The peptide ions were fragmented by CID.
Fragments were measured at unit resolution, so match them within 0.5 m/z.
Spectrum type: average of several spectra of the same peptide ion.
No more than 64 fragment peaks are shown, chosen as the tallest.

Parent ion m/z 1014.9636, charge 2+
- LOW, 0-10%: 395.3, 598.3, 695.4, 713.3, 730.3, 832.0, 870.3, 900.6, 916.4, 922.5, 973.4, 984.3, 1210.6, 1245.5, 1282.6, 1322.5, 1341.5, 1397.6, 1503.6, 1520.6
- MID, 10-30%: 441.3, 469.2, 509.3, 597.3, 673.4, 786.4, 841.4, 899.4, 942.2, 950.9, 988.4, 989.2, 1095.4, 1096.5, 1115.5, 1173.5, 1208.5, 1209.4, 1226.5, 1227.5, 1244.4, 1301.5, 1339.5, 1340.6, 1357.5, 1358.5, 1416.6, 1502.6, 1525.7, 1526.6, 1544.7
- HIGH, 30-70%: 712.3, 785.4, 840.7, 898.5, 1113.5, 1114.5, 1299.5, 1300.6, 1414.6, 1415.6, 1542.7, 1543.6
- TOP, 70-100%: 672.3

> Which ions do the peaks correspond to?
672.3 is y(5)+, 1299.5 is y(10)+, 1113.5 is y(9)+, 785.4 is y(6)+, 1414.6 is y(11)+, 1300.6 is y(10)+ 13C, 898.5 is y(7)+, 840.7 is y(13)++, 1415.6 is y(11)+ 13C, 712.3 is b(6)-H2O+, 1543.6 is y(12)+ 13C, 1114.5 is y(9)+ 13C, 1542.7 is y(12)+, 673.4 is y(5)+ 13C, 1340.6 is b(11)-NH3+, 1339.5 is b(11)-H2O+, 597.3 is b(5)-H2O+, 786.4 is y(6)+ 13C, 1357.5 is b(11)+, 509.3 is y(4)+, 469.2 is b(4)-H2O+, 1358.5 is b(11)+ 13C, 1096.5 is y(9)-NH3+, 1226.5 is b(10)-H2O+, 1525.7 is y(12)-NH3+, 1526.6 is y(12)-NH3+ 13C, 1502.6 is b(12)-H2O+, 1244.4 is b(10)+, 916.4 is b(7)+, 730.3 is b(6)+, 1282.6 is y(10)-NH3+, 395.3 is y(3)+, 1245.5 is b(10)+ 13C, 1397.6 is y(11)-NH3+, 1341.5 is b(11)-NH3+ 13C, 1520.6 is b(12)+

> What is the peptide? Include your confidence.
  EGYHQDWNTLIYNYGR 99%